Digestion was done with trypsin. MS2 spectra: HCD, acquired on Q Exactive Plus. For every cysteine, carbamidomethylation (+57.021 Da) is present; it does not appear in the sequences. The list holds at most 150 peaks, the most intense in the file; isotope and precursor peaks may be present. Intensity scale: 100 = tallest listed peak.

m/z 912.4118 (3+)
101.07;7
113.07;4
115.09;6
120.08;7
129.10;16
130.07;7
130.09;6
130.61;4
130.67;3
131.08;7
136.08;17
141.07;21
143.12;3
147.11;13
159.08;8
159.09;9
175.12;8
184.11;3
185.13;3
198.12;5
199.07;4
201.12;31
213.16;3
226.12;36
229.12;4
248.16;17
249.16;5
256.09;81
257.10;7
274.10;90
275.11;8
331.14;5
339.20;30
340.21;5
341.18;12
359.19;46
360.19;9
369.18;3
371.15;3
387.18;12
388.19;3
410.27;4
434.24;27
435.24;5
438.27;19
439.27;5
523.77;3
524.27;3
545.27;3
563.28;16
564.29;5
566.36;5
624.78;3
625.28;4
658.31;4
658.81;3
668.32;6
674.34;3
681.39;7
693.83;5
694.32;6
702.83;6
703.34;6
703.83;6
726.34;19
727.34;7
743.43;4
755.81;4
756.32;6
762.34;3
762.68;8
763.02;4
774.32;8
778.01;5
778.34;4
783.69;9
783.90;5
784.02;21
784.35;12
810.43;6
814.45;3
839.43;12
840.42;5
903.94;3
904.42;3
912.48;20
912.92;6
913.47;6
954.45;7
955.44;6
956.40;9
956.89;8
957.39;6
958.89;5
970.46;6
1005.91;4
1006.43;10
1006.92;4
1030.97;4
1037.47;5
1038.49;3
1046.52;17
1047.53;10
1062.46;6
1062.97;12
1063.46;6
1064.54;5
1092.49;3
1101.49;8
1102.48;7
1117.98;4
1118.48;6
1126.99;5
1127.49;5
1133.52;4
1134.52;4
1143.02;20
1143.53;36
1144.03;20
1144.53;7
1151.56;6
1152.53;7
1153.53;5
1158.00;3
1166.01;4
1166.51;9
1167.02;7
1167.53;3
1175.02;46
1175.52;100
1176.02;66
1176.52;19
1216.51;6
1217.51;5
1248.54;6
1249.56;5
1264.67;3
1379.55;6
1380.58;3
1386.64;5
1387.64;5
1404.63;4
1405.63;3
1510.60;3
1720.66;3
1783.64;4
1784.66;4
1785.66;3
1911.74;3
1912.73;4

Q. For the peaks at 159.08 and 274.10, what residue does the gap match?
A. Delta = 115.02; match: aspartate (D) (residue mass 115.03).

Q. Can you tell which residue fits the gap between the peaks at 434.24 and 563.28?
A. The gap equals 129.04 and corresponds to glutamate (E), which has a residue mass of 129.04.

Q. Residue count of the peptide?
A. 22 residues long.

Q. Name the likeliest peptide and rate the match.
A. GTDIPQLVKDECYDM[Oxidation]DLYEWTK (near certain)

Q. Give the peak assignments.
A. y18 2+ isotope at 1175.52 | b3 at 274.10 | b3-H2O at 256.09 | y18 2+ 2nd isotope at 1176.02 | a4 at 359.19 | y18 2+ at 1175.02 | y18-CH4SO 2+ isotope at 1143.53 | IPQ internal at 339.20 | y3 at 434.24 | b2-H2O at 141.07 | y18-CH4SO 2+ at 1143.02 | y18-CH4SO 2+ 2nd isotope at 1144.03 | PQLV internal at 438.27 | y18 2+ 3rd isotope at 1176.52 | y5 at 726.34 | Imm-Y at 136.08 | y2 at 248.16 | y4 at 563.28 | y1-H2O at 129.10 | y1 at 147.11 | b4 at 387.18 | y6 at 839.43 | Imm-W at 159.09 | y14 2+ at 956.40 | y18-NH3 2+ at 1166.51 | a4 isotope at 360.19 | y8 at 1101.49 | b2 at 159.08 | y14 2+ isotope at 956.89 | b3 isotope at 275.11 | y18-CH4SO 2+ 3rd isotope at 1144.53 | y18-NH3 2+ isotope at 1167.02 | Imm-Q at 101.07 | a2 at 131.08 | PQLVKD internal at 681.39 | b3-H2O isotope at 257.10 | y7 at 954.45 | y5 isotope at 727.34 | y9 at 1216.51 | y16 2+ at 1062.46 | y1-NH3 at 130.09 | y17-NH3 2+ isotope at 1118.48 | y9 isotope at 1217.51 | y2 isotope at 249.16 | y3 isotope at 435.24 | PQLV internal isotope at 439.27 | PQLVK internal at 566.36 | IPQ internal isotope at 340.21 | y18-H2O 2+ at 1166.01 | y17-NH3 2+ at 1117.98 | y15 2+ at 1005.91 | b4 isotope at 388.19 | y4-H2O at 545.27 | b4-H2O at 369.18

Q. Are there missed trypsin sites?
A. Cleavage was missed after K9, for a total of 1.

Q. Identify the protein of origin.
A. Uncharacterized protein (AXG93_1231s1040, A0A176VRN6), residues 408 to 429; number of other genes with the same peptide: 1.

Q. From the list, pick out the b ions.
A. b2, b3 and b4.

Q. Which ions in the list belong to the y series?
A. y1, y2, y3, y4, y5, y6, y7, y8, y9, y14, y15, y16 and y18.